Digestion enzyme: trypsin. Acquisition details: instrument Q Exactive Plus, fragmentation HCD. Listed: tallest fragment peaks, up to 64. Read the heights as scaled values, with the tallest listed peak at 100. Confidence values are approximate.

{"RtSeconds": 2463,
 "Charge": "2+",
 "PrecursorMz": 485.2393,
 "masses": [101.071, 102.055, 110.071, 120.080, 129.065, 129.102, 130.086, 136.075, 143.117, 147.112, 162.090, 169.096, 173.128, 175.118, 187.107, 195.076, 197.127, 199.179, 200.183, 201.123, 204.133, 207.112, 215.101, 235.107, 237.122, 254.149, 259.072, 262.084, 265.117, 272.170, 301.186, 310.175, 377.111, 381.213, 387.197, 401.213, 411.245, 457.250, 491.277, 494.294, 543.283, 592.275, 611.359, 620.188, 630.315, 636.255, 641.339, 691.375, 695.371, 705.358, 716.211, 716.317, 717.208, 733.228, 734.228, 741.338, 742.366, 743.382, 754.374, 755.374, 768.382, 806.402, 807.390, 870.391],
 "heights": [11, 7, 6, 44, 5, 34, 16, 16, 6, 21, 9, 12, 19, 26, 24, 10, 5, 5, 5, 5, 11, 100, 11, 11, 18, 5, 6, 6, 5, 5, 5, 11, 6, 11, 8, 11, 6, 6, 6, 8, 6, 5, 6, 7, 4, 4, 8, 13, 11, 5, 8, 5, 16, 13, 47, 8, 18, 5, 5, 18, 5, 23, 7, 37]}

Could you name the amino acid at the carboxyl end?
Residue: lysine (K).

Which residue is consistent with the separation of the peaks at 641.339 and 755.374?
They sit 114.035 apart, and that matches asparagine (N) (residue mass 114.043).

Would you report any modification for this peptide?
Yes; oxidation on M4.

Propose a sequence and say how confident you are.
VDNM[Oxidation]LAYK
Conf.: 99%
Competing matches: nothing close

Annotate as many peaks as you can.
y1-H2O (129.102); y1-NH3 (130.086); Y immonium (136.075); y1 (147.112); a2 (187.107); b2 (215.101); y2 (310.175); int. DNM[Oxidation] (377.111); y3 (381.213); y4 (494.294); y5 (641.339); y6-CH4SO (691.375); y6 (755.374); y7-CH4SO (806.402); y7 (870.391)